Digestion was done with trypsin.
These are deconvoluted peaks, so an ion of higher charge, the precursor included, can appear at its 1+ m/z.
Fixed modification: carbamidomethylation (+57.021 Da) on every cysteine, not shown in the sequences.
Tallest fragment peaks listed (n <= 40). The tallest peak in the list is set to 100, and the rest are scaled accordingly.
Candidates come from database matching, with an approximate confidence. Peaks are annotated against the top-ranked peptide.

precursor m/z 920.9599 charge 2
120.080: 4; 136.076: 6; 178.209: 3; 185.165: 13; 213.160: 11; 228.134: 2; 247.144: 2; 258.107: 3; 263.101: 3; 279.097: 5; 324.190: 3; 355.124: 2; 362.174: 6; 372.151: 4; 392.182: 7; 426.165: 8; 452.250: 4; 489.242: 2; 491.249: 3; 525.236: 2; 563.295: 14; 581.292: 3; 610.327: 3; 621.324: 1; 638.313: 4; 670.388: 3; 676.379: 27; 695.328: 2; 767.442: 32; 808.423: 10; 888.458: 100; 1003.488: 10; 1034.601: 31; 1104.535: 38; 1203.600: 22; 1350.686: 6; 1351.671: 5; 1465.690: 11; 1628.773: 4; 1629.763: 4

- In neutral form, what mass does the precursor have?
  With 1.00728 as the proton mass, (m/z − 1.00728) × 2 = 1839.905 Da.

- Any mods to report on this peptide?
  Nope.

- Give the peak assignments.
  563.295 -> y5, 676.379 -> y6, 888.458 -> y8, 1003.488 -> y9, 1104.535 -> y10, 1203.600 -> y11, 1350.686 -> y12, 1465.690 -> y13, 1628.773 -> y14, 213.160 -> b2, 491.249 -> b4, 638.313 -> b5, 489.242 -> y4-NH3, 185.165 -> a2, 610.327 -> a5, 247.144 -> int. FV, 263.101 -> int. DF, 279.097 -> int. YD, 362.174 -> int. DFV, 392.182 -> int. LYD, 426.165 -> int. YDF, 525.236 -> int. YDFV, 120.080 -> F immonium, 136.076 -> Y immonium, 1629.763 -> y14 isotope

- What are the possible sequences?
  VLYDFVTDPDIGPYAR - 0.99

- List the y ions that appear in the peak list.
  y5, y6, y8, y9, y10, y11, y12, y13 and y14.

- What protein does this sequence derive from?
  sphingolipid 4-desaturase (LOC113498537, A0A7E5W271, Trichoplusia ni), residues 296 to 311.

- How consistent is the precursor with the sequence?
  theoretical_mz=920.9594; error=+0.5 ppm.

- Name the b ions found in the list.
  b2, b4 and b5.